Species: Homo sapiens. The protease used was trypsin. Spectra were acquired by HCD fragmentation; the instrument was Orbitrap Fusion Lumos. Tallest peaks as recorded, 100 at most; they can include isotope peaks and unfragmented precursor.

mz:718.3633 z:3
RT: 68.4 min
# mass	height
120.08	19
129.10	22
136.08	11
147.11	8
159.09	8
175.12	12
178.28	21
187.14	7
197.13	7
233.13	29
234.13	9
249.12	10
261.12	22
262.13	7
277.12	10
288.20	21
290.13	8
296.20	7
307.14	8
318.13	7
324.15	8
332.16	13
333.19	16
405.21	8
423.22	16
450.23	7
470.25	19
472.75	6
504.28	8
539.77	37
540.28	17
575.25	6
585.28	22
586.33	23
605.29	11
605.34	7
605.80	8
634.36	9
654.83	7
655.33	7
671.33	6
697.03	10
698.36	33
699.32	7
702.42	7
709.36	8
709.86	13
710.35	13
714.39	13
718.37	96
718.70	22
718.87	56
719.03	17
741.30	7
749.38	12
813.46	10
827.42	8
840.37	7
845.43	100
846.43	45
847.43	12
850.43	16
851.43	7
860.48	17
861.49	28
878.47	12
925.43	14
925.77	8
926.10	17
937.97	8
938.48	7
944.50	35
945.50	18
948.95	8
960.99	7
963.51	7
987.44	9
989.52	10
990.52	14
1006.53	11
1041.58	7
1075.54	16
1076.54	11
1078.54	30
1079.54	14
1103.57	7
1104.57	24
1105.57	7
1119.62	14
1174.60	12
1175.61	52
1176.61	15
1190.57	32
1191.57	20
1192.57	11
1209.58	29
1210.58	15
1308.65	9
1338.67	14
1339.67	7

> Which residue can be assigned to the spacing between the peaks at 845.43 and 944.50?
For a gap of 99.07, the match is valine (V), with residue mass 99.07.

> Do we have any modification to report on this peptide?
The answer is no.

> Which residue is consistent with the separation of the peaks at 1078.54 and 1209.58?
With a residue mass of 131.04, methionine (M) matches the gap of 131.04.

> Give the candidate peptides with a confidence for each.
KKYDVDTLDMVFLDHWK 99%

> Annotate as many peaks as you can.
845.43  y6
718.37  parent³⁺
846.43  y6 isotope
539.77  b9²⁺
944.50  y7
698.36  y5
1190.57  y9
1078.54  b9
1209.58  b10
129.10  b2²⁺
718.70  parent³⁺ isotope
585.28  y4
1191.57  y9 isotope
120.08  imm(F)
470.25  y3
945.50  y7 isotope
540.28  b9²⁺ isotope
719.03  parent³⁺ 2nd isotope
1075.54  y8
423.22  y6²⁺
333.19  y2
850.43  b7
1210.58  b10 isotope
1079.54  b9 isotope
847.43  y6 2nd isotope
749.38  b6
1076.54  y8 isotope
136.08  imm(Y)
1192.57  y9 2nd isotope
605.29  b10²⁺
1308.65  b11
634.36  b5
827.42  y6-H2O
324.15  int HW
147.11  y1
159.09  imm(W)
948.95  y15²⁺
605.80  b10²⁺ isotope
655.33  b11²⁺ isotope
851.43  b7 isotope
654.83  b11²⁺
963.51  b8
472.75  y7²⁺

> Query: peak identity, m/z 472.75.
The peak at m/z 472.75 belongs to y7²⁺, i.e. the last 7 residues (VFLDHWK), charge 2+.

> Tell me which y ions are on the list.
y1, y2, y3, y4, y5, y6, y7, y8, y9 and y15.